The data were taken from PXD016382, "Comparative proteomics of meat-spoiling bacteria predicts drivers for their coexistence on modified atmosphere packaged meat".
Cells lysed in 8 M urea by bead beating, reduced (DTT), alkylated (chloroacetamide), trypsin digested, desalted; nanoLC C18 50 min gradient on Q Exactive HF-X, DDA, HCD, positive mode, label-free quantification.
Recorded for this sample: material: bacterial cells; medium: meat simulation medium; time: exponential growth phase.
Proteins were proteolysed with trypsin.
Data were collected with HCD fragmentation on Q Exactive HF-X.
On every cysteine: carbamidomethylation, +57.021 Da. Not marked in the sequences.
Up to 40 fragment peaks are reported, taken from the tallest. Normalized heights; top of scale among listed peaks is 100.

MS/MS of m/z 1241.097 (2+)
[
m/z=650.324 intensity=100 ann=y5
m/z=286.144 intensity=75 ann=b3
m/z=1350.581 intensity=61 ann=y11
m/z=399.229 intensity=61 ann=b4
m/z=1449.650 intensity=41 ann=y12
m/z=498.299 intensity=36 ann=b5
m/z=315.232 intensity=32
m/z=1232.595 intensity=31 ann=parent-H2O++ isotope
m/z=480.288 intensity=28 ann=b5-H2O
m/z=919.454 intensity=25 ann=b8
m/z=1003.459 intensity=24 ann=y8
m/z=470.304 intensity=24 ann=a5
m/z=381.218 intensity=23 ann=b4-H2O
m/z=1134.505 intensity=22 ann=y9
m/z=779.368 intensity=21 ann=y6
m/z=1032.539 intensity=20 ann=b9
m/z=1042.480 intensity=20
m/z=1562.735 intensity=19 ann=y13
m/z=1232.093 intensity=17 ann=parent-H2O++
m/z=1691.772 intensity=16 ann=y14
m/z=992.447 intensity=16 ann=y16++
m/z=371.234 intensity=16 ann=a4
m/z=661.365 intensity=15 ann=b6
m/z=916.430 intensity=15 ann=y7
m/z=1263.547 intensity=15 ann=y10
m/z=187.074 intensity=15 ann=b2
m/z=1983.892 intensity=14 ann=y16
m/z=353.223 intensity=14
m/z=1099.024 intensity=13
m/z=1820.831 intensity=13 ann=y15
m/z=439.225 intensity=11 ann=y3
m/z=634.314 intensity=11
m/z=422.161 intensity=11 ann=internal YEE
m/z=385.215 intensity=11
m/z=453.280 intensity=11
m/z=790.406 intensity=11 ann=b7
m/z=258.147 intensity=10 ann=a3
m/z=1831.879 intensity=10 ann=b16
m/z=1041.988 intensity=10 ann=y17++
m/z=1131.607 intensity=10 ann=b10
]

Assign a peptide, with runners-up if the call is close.
EGVLVYEEIVSEMSHEPNYEK
Match confidence: 99%

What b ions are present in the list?
b2, b3, b4, b5, b6, b7, b8, b9, b10 and b16.

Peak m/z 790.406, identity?
The ion b7 gives the peak at m/z 790.406; it corresponds to the first 7 residues (EGVLVYE), charge 1+.